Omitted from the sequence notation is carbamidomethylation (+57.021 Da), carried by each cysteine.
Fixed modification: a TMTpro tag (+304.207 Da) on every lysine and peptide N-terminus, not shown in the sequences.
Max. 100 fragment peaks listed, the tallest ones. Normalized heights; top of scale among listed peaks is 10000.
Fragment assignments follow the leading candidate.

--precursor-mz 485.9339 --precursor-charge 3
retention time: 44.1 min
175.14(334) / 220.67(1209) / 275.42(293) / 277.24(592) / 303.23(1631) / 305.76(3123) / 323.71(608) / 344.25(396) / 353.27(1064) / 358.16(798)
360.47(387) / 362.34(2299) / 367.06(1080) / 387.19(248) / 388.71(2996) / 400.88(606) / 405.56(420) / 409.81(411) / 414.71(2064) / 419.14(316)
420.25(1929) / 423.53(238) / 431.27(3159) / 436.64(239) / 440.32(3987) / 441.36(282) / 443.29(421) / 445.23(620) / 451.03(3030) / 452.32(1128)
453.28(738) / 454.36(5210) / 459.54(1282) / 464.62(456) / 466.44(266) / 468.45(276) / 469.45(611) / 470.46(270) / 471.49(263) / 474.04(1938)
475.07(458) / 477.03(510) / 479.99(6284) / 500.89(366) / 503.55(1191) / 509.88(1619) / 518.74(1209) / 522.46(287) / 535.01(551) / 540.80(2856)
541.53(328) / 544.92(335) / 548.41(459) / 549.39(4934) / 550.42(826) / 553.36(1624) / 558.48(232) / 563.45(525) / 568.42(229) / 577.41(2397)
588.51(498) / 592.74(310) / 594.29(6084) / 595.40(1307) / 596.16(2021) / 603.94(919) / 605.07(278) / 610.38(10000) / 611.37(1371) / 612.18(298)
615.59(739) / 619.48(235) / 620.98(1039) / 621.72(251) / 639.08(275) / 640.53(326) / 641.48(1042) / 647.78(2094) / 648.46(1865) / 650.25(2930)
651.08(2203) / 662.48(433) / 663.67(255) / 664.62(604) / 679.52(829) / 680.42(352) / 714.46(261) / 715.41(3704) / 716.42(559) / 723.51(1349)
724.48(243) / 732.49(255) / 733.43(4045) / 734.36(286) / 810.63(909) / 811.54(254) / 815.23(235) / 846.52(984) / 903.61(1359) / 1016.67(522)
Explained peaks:
175.14: y1
303.23: y2
440.32: y3
220.67: y3²⁺
553.36: y4
610.38: y5
305.76: y5²⁺
723.51: y6
362.34: y6²⁺
810.63: y7
454.36: y8²⁺
518.74: y9²⁺
420.25: b1
549.39: b2
733.43: b4
846.52: b5
903.61: b6
452.32: b6²⁺
1016.67: b7
577.41: b8²⁺
641.48: b9²⁺
509.88: y9-H2O²⁺
715.41: b4-H2O
479.99: precursor-H2O³⁺
441.36: y3 13C
550.42: b2 13C
611.37: y5 13C
716.42: b4-H2O 13C
724.48: y6 13C
734.36: b4 13C
811.54: y7 13C
Match: DEPSIGLHQR
Reliability: 0.99
Modified residues: only the fixed ones | Molecular formula: C56[13C]7H103N17[15N]2O20 | Error: -0.2 ppm | Explained intensity: 52% | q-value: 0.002 | Source protein: UvrABC system protein A (uvrA, A0A5P2C2U0) | Species: Streptomyces venezuelae | Termini: one end was not made by the enzyme

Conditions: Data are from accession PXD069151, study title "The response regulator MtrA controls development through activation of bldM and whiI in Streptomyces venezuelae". Source species: Streptomyces venezuelae. Sample details: strain: NRRL B-65442; material: mycelium from agar colonies; time: 5 days; mixed channels: wild type and mtrA deletion, each on MYM agar and R2YE agar; genome: NZ_CP018074.1. Digest: trypsin. Acquisition details: instrument Orbitrap Eclipse, fragmentation CID. Fragment tolerance: 0.5 m/z.